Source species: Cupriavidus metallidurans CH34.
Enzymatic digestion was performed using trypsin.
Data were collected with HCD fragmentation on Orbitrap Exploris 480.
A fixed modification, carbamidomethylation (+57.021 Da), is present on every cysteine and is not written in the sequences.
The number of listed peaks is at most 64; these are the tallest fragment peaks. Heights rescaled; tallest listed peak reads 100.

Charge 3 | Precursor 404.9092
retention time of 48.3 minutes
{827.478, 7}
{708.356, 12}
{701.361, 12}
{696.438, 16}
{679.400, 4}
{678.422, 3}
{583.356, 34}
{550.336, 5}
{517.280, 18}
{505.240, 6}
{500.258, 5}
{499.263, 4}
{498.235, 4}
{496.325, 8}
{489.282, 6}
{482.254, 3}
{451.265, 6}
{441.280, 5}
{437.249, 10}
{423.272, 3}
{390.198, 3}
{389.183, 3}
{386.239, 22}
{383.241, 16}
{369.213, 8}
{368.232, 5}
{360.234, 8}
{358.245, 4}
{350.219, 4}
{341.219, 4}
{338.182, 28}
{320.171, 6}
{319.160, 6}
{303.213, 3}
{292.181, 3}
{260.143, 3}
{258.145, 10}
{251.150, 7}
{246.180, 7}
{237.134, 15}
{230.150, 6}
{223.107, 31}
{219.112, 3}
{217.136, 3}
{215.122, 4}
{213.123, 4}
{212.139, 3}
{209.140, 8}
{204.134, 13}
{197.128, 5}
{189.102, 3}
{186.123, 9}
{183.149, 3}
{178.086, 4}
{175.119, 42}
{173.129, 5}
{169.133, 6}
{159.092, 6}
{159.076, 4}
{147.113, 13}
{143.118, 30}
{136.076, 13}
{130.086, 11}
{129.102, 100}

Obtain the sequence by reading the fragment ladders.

Neutral precursor mass: 1211.706 Da, from m/z 404.9092 at charge 3+.

The y ions, taken from the C-terminus, build up from water plus a proton (19.018):
y1 147.113: +128.095 = K
y2 246.180: +99.067 = V
y3 383.241: +137.061 = H
y4 496.325: +113.084 = L/I
y5 583.356: +87.031 = S
y6 696.438: +113.082 = L/I
y7 827.478: +131.040 = M
What is left from the last y ion to MH+: 385.24 = residues left unassigned

Reading the b ions from the N-terminus, with a proton (1.007) as the start:
b2 230.150: +229.143 = a mass that would fit K + T
b 386.239: +156.089 = a mass that would fit R, or G + V
b 517.280: +131.041 = M

From these steps alone: (229.143 Da)(156.089 Da)MLSLHVK. Leu and Ile weigh the same, so both are written L.

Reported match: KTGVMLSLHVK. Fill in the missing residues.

Gap 229.143 -> KT (229.143)
Gap 156.089 -> GV (156.090)
Its calculated mass is 1211.706 Da, and the precursor gives 1211.706.

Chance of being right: 99%
Fragment annotation: 129.10 (y1-H2O), 130.09 (y1-NH3), 147.11 (y1), 212.14 (b2-H2O), 213.12 (b2-NH3), 230.15 (b2), 246.18 (y2), 258.15 (TGV internal), 292.18 (y5^2+), 320.17 (SLH-H2O internal), 338.18 (SLH internal), 350.22 (LHV internal), 358.25 (a4), 368.23 (b4-H2O), 369.21 (b4-NH3), 383.24 (y3), 386.24 (b4), 389.18 (TGVM internal), 437.25 (SLHV internal), 451.27 (LSLH internal), 489.28 (a5), 496.33 (y4), 500.26 (b5-NH3), 517.28 (b5), 583.36 (y5), 678.42 (y6-H2O), 696.44 (y6), 827.48 (y7)